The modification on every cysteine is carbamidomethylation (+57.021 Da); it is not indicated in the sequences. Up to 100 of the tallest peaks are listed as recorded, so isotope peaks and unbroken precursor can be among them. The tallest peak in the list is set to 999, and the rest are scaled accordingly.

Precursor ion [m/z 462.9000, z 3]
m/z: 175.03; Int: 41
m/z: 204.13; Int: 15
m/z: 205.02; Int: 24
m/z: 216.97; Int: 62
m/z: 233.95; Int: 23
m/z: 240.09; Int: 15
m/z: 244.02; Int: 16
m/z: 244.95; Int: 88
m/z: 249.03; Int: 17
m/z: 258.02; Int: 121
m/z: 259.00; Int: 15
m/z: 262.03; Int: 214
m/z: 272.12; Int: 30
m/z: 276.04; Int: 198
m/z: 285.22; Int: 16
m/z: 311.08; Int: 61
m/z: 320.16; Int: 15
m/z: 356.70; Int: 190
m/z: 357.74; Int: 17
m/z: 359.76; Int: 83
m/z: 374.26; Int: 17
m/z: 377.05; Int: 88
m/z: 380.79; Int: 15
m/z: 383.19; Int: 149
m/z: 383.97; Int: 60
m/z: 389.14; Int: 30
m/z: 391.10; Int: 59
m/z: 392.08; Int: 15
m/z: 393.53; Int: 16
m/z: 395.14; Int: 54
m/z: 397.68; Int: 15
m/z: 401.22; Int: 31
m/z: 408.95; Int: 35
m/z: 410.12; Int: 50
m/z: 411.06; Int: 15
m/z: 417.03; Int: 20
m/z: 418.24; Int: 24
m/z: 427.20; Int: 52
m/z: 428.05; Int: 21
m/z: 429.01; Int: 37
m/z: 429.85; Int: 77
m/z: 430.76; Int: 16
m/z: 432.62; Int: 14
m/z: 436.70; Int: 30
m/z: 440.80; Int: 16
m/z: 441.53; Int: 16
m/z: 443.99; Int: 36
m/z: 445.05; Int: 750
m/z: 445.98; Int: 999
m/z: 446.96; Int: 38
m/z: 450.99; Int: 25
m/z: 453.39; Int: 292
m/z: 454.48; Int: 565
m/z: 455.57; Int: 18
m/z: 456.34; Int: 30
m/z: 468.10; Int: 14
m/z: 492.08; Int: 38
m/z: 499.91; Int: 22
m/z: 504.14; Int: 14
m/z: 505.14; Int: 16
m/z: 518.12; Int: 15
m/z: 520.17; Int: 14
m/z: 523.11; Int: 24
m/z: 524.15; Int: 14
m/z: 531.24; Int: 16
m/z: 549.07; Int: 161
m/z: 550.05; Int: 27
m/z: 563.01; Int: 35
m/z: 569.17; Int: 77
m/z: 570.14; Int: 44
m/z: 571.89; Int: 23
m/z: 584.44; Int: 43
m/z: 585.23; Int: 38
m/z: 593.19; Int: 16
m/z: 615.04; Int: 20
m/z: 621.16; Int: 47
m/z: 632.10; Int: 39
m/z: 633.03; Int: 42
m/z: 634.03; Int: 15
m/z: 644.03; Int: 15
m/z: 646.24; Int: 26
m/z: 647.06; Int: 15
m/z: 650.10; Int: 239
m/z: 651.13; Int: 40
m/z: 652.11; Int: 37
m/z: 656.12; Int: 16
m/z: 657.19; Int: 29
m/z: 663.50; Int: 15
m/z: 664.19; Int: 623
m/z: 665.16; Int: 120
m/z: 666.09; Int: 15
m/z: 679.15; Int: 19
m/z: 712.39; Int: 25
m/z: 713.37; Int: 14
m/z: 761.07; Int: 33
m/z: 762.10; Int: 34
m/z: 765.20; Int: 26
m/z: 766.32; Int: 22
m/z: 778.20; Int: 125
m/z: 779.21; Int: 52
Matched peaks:
  359.76 y(8)^2+
  445.98 y(10)^2+ +AT
  258.02 b(3) +DAA
  549.07 b(13)^2+
Call: DAAAAPATPATGTGSK (possible)
Measured neutral mass: 1385.678 Da

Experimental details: For digestion, trypsin was used. Peptides were fragmented with CID. Low-resolution MS/MS; allow 0.5 m/z on fragment masses.